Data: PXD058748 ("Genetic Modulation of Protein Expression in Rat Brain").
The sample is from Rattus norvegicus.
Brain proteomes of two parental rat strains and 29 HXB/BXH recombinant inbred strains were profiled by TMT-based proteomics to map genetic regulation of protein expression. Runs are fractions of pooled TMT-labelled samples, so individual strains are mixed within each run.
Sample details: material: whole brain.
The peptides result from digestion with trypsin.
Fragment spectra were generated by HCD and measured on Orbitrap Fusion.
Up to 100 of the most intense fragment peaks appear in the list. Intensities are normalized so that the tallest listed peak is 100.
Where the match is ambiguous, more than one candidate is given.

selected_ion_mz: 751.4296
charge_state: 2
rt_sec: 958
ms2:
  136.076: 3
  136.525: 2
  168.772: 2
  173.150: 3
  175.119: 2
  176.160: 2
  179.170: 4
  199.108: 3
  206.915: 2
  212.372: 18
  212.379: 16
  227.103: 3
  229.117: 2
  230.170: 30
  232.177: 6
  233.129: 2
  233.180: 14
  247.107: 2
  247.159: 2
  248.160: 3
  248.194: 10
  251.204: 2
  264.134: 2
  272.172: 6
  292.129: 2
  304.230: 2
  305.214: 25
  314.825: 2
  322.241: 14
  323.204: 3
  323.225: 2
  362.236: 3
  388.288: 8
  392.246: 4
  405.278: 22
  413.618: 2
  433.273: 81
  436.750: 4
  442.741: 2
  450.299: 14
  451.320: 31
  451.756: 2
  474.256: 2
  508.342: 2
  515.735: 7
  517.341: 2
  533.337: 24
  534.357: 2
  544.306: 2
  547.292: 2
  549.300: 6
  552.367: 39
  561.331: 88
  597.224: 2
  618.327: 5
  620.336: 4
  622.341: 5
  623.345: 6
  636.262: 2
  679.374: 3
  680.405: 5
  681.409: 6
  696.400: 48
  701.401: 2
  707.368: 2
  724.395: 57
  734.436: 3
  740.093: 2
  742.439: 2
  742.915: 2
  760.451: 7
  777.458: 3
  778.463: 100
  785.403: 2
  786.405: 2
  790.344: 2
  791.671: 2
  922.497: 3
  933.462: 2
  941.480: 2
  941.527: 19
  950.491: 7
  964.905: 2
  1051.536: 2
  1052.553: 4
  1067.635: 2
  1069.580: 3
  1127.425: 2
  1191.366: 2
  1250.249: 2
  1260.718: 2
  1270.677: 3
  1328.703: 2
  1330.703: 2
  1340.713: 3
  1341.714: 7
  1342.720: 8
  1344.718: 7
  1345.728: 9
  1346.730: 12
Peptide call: [+304.2071]-QQYPETK[+304.2071] (secure, 99%)
Modifications: a TMTpro tag on the N-terminus and a TMTpro tag on K7
Chemical formula: C55[13C]14H110N12[15N]4O20
Calculated monoisotopic mass: 1500.8433 Da
Precursor mass error: +0.9 ppm
Intensity explained: 64%
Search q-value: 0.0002
Neutral mass: 1500.845 Da
Residues the ladder does not order: none
Labelled peaks:
mz,ion
778.463,y4
561.331,b2
433.273,b1
724.395,b3
696.400,a3
552.367,y2
451.320,y1
305.214,cleaved tag
533.337,a2
405.278,a1
941.527,y5
950.491,b5
760.451,y4-H2O
681.409,y3
1052.553,y6-NH3
922.497,a5
227.103,PE internal
199.108,PE-CO internal
1069.580,y6
136.076,Y immonium
264.134,QY-CO internal
742.915,parent-NH3++
534.357,y2-H2O
707.368,b3-NH3
544.306,b2-NH3
1051.536,b6
933.462,b5-NH3
292.129,QY internal